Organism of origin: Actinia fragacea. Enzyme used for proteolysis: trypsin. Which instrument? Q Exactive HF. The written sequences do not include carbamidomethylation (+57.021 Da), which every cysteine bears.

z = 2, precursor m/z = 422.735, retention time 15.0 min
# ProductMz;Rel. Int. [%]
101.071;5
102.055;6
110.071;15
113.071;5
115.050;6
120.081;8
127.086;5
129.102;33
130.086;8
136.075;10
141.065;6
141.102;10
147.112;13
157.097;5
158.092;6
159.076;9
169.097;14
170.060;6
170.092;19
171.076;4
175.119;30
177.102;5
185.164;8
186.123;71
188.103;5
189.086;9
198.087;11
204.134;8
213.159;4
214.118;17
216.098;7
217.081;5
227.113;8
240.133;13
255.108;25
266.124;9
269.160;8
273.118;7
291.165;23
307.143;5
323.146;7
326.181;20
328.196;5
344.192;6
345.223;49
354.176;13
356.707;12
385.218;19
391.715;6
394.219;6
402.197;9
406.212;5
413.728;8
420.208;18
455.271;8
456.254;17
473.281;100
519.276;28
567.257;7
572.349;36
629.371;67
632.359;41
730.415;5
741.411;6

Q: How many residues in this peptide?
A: It has 9 residues.

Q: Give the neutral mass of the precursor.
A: Applying (m/z − 1.00728) × 2 yields 843.455 Da.

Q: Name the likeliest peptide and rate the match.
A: GGTGVQGIR
Chance of being right: 0.99

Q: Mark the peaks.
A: imm. Q (101.071) | b(2) (115.050) | int. GV-CO (129.102) | int. GT-H2O (141.065) | int. GV (157.097) | y(1)-NH3 (158.092) | int. GT (159.076) | y(1) (175.119) | a(3) (188.103) | b(3)-H2O (198.087) | b(3) (216.098) | b(4)-H2O (255.108) | b(4) (273.118) | y(3)-NH3 (328.196) | y(3) (345.223) | b(5)-H2O (354.176) | y(7)-H2O++ (356.707) | y(8)-H2O++ (385.218) | y(8)++ (394.219) | precursor-H2O++ (413.728) | y(4)-H2O (455.271) | y(4)-NH3 (456.254) | y(4) (473.281) | y(5) (572.349) | y(6) (629.371) | y(7) (730.415)

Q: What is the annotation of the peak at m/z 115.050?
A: The signal at m/z 115.050 is annotated b(2): the first 2 residues (GG), charge 1+.

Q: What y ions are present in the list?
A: y1, y3, y4, y5, y6, y7 and y8.

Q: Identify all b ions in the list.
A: b2, b3 and b4.

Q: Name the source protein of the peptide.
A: Uncharacterized protein LOC116296688 (LOC116296688, A0A6P8HZ90, Actinia tenebrosa), residues 330 to 338.